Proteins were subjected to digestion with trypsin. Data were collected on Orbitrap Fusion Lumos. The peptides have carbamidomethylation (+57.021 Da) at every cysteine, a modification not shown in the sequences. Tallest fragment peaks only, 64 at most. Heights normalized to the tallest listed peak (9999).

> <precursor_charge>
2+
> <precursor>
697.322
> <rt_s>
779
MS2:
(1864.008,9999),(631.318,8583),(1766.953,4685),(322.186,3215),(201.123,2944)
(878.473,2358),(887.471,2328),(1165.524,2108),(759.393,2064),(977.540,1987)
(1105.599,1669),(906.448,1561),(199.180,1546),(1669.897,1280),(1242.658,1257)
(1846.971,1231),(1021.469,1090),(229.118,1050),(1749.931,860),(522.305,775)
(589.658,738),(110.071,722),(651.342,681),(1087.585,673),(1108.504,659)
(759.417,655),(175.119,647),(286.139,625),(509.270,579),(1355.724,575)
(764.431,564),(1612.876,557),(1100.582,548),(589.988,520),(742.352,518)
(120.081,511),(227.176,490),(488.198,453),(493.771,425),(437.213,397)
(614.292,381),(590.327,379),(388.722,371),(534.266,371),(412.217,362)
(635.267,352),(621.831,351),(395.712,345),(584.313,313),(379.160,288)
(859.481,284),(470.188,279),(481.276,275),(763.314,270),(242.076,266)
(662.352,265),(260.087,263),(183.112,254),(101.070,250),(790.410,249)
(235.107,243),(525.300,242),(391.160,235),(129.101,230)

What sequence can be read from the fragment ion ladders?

The neutral mass is 1392.629 Da for the 2+ precursor at m/z 697.322.

y-ion ladder, read starting at the C-terminus, from H2O plus a proton (19.018):
y1 175.119: +156.101 = R
y2 322.186: +147.067 = F
y3 437.213: +115.027 = D
y4 534.266: +97.053 = P
y5 631.318: +97.052 = P
y7 906.448: +275.130 = a mass that would fit F + Q, or K + M(+15.99)
y8 1021.469: +115.021 = D
y9 1108.504: +87.035 = S
y10 1165.524: +57.020 = G
From the final y ion to the whole peptide (MH+): 228.11 = a mass that would fit D + L/I, or E + V, or M + P

The b series is read from the N-terminus and starts from a proton (1.007):
b2 229.118: +228.111 = a mass that would fit D + L/I, or E + V, or M + P
b3 286.139: +57.021 = G
b5 488.198: +202.059 = a mass that would fit A + M, or D + S
b6 635.267: +147.069 = F

From b 635.267, y 631.318 and the neutral mass: 128.06 = Q

Partial sequence: (228.111 Da)GSDFQPPDFR.

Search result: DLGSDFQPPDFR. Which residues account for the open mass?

228.111 = DL (calculated 228.111)
Calculated mass 1392.631 Da; observed 1392.629 Da.

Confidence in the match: 99%
Fragment ions:
y1 +R 175.119
y2 +F 322.186
y3 +D 437.213
y4 +P 534.266
y5 +P 631.318
y7 +FQ 906.448
y8 +D 1021.469
y9 +S 1108.504
y10 +G 1165.524
b2 +DL 229.118
b3 +G 286.139
b5 +SD 488.198
b6 +F 635.267
y5-NH3 614.292
y6-NH3 742.352
b5-H2O 470.188
a2 201.123
GSD-H2O internal 242.076
GSD internal 260.087
DFQ internal 391.160
immonium Q 101.070
immonium F 120.081